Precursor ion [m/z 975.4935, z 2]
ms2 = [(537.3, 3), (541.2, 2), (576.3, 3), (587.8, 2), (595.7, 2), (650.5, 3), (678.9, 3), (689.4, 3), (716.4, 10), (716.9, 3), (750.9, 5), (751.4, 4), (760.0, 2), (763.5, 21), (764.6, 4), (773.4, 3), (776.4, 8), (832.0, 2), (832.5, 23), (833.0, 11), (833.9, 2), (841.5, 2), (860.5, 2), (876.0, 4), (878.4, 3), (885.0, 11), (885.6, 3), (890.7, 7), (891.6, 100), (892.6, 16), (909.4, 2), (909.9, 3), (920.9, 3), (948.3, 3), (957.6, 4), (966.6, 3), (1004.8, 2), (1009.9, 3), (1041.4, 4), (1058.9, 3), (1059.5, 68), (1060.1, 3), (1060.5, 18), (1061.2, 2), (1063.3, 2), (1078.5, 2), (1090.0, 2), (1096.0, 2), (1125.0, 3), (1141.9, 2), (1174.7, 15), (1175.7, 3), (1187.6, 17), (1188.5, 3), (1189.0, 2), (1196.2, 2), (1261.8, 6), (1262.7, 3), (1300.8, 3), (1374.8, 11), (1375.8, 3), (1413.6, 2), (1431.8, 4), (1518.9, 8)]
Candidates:
1. [TMTpro]-TMLLQPGESLGSYSY (99%)
Mods: a TMTpro tag on the N-terminus; Elemental formula: C81[13C]7H137N17[15N]2O28S; Calculated monoisotopic mass: 1948.9777 Da; Cleavages seen: 9 of 14; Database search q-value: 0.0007; Neutral mass: 1948.972 Da; Specificity: one end was not made by the enzyme; Order not fixed by the main ion series: T1-M2, P6-E8, Y13-Y15
Peak assignments:
y5	576.3
y6	689.4
y7	776.4
y10	1059.5
y11	1187.6
y12	1300.8
b2	537.3
b3	650.5
b4	763.5
b5	891.6
b8	1174.7
b9	1261.8
b10	1374.8
b11	1431.8
b12	1518.9
y10-H2O	1041.4
parent-H2O++	966.6
b4 13C	764.6
b5 13C	892.6
b8 13C	1175.7
y11 13C	1188.5
b9 13C	1262.7
b10 13C	1375.8

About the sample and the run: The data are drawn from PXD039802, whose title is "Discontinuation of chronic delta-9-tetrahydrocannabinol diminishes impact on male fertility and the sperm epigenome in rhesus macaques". Species sampled: Macaca mulatta. Sample details: run type: fraction series; material: seminal fluid; mixed conditions: pre-THC, moderate THC, heavy THC and post-discontinuation samples plus pooled reference. Protein cleavage by trypsin. Recorded on Orbitrap Fusion. Low-resolution MS/MS; allow 0.5 m/z on fragment masses.